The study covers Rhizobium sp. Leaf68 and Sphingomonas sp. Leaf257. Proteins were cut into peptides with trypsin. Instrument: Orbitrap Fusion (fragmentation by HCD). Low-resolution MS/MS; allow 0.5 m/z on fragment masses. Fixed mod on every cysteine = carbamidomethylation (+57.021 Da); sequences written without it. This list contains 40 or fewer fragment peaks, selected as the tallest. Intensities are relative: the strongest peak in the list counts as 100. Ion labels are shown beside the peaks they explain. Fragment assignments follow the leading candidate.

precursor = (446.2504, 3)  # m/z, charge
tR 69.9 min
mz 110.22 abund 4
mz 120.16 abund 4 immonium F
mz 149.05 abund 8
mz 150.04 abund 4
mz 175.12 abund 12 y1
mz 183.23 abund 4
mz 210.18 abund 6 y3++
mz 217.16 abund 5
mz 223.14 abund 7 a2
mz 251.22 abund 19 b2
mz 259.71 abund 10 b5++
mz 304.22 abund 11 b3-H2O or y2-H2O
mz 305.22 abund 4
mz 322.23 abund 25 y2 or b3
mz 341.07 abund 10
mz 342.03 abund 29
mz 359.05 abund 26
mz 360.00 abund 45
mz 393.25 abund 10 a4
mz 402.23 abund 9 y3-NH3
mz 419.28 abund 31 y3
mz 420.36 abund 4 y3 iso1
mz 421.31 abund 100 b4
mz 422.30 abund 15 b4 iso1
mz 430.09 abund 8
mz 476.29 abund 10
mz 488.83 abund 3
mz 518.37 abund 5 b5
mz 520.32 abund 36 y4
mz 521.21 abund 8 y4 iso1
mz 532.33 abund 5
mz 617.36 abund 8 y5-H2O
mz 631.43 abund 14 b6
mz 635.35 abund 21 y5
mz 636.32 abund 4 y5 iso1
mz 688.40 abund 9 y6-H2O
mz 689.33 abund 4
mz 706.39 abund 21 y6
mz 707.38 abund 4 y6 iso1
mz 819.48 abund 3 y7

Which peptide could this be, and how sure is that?
HLAVPLADTPFR, confident

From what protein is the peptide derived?
histidine kinase (N4G62_08515, A0ABU5LQN0, Sphingomonas sanguinis), residues 99 to 110 (not unique: other genes encoding it, 4).

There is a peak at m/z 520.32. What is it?
Identity of m/z 520.32: y4 - the last 4 residues (TPFR), charge 1+.

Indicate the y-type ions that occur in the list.
y1, y3, y4, y5, y6 and y7.